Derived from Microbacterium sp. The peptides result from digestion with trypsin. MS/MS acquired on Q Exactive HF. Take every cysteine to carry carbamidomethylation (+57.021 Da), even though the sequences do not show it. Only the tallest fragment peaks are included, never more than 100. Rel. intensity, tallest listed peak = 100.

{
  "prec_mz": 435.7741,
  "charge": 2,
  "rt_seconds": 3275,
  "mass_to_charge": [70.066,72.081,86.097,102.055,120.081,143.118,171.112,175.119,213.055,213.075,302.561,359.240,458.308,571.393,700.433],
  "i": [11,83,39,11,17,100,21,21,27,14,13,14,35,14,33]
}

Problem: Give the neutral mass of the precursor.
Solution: Take the m/z, subtract 1.00728, multiply what remains by 2, and you get 869.534 Da.

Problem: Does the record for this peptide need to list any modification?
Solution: No, there is none to report.

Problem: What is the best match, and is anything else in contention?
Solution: AVEIVLAR
Reliability: 0.99

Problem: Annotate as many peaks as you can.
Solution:
  72.08 immonium V
  86.10 immonium L/I
  102.06 immonium E
  143.12 a2
  171.11 b2
  175.12 y1
  359.24 y3
  458.31 y4
  571.39 y5
  700.43 y6

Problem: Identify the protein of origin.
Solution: Histidine kinase (NMQ05_15180, A0ACD4B4X0, Microbacterium maritypicum), residues 289 to 296; number of other genes with the same peptide: 2.

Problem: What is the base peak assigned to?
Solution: The ion at m/z 143.118 is a2, corresponding to the first 2 residues (AV), charge 1+, minus CO.

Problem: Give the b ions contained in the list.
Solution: b2.